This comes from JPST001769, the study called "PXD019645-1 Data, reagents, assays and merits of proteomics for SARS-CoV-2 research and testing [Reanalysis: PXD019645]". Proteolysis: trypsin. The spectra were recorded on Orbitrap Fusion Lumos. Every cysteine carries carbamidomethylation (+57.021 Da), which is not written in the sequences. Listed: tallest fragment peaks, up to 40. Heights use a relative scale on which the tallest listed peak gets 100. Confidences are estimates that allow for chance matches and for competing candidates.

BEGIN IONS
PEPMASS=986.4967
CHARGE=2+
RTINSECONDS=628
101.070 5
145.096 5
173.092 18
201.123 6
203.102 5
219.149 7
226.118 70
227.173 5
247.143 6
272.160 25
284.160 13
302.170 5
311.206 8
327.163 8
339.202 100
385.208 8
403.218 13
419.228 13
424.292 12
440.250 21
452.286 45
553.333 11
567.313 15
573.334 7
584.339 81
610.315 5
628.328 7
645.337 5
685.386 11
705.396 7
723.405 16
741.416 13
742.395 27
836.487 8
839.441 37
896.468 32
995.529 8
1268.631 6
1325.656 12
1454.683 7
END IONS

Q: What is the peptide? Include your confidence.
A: TAVFVEGGSEVGPPPAQAMK, confident, 99%

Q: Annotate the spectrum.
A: 101.07 imm. Q, 145.10 a2+, 173.09 b2+, 272.16 b3+, 419.23 b4+, 645.34 y6+, 742.40 y7+, 839.44 y8+, 896.47 y9+, 995.53 y10+, 1268.63 y13+, 1325.66 y14+, 1454.68 y15+

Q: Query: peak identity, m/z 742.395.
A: The peak at m/z 742.395 is assigned to y7+, which represents the last 7 residues (PPAQAMK), charge 1+.

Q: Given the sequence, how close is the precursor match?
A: Taking 986.4959 as the calculated m/z, the error equals +0.9 ppm.

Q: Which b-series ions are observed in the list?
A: b2, b3 and b4.

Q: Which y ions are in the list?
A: y6, y7, y8, y9, y10, y13, y14 and y15.